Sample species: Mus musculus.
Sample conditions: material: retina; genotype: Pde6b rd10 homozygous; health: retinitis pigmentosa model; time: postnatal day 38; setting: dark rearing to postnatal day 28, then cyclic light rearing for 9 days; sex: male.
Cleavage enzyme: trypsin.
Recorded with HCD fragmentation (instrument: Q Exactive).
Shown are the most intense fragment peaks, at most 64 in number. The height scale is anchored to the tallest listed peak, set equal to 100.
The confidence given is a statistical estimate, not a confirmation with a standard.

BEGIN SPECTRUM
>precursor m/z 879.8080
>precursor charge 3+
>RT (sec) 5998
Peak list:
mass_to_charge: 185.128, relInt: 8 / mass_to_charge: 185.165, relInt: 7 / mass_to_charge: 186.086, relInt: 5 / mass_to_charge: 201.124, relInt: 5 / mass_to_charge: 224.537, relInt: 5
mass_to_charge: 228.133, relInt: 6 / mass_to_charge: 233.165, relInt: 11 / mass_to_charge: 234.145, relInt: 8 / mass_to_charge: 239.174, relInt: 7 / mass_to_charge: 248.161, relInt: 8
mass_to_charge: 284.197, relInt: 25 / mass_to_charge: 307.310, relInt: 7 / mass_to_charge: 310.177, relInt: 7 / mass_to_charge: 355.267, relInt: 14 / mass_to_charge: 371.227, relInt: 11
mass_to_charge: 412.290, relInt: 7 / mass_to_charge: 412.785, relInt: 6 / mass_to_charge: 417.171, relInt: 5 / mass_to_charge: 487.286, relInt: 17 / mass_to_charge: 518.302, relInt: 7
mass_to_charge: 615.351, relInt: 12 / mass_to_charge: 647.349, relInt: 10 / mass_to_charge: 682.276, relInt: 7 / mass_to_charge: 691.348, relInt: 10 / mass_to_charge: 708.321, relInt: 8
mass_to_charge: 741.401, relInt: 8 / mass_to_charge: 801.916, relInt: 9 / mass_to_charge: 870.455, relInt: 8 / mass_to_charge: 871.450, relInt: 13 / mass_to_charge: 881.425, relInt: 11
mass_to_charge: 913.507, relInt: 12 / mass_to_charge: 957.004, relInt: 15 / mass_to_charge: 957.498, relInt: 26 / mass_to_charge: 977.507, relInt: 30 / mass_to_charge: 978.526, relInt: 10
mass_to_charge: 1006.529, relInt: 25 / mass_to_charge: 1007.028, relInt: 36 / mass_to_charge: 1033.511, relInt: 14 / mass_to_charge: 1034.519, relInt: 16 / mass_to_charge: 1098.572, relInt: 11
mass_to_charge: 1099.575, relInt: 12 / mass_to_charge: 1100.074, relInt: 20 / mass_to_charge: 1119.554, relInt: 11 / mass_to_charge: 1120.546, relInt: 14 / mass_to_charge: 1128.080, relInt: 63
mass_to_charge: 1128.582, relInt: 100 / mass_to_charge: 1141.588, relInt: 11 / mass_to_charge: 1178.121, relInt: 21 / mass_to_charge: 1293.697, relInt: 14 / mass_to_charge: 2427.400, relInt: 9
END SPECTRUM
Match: LGLVGWVQNTDRGTVQGQLQGPVSK
Estimated probability: 90%
PTMs: none
Chemical formula: C115H189N35O36
Calculated monoisotopic mass: 2636.4034 Da
Precursor error: -0.5 ppm
Backbone bonds with an ion: 9 of 24
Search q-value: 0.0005
From protein: Acylphosphatase-1 (Acyp1, P56376)
Organism: Mus musculus
Measured neutral mass: 2636.402 Da
Peak annotations: 1128.582 (y21^2 iso1) | 1128.080 (y21^2) | 1007.028 (y19^2 iso1) | 957.498 (y18^2 iso1) | 1006.529 (y19^2) | 284.197 (b3) | 1100.074 (y20^2 iso1) | 487.286 (y5) | 957.004 (y18^2) | 615.351 (y6) | 1099.575 (y20^2) | 913.507 (y9) | 1119.554 (y21-NH3^2) | 234.145 (y2)